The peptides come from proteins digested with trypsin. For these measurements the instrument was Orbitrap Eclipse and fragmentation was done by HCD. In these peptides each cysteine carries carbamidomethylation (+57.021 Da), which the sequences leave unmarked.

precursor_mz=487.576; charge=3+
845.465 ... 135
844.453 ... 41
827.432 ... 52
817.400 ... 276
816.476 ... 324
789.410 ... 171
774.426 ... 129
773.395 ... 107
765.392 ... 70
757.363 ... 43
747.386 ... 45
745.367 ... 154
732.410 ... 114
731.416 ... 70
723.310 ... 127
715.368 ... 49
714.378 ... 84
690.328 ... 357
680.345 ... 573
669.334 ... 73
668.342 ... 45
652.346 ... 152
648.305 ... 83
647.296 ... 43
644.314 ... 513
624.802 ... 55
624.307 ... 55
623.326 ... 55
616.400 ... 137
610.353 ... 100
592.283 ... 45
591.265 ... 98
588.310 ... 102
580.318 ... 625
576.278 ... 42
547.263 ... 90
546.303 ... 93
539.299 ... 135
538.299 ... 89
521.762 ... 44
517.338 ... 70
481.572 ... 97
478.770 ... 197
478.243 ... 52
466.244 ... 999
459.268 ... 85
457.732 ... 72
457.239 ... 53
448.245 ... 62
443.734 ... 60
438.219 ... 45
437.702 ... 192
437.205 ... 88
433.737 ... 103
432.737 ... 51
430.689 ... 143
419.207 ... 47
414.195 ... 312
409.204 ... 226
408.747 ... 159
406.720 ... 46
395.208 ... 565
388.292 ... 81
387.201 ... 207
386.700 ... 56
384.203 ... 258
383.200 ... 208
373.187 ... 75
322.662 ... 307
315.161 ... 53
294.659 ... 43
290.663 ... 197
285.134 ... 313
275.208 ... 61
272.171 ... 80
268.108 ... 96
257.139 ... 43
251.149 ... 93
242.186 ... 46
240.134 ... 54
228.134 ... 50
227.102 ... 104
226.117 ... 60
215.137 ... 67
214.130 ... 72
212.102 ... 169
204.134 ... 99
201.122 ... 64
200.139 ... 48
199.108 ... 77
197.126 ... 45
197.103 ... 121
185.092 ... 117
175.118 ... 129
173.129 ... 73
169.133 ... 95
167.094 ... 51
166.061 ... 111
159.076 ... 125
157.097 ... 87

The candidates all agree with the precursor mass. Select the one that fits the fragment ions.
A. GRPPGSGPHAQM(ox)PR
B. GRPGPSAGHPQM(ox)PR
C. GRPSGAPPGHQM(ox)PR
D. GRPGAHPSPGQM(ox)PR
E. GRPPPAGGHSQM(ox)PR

The peptide is GRPGPSAGHPQM(ox)PR (B).

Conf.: 0.99
Annotated peaks: {"175.118": "y1", "197.103": "b2-NH3", "214.130": "b2", "272.171": "y2", "290.663": "y5-CH4SO++", "322.662": "y5++", "409.204": "b9++", "419.207": "y3", "457.732": "b10++", "466.244": "p-CH4SO+++", "481.572": "p-H2O+++", "521.762": "b11++", "547.263": "y4", "580.318": "y5-CH4SO", "623.326": "b7", "624.307": "y12++", "644.314": "y5", "680.345": "b8", "789.410": "a9", "817.400": "b9"}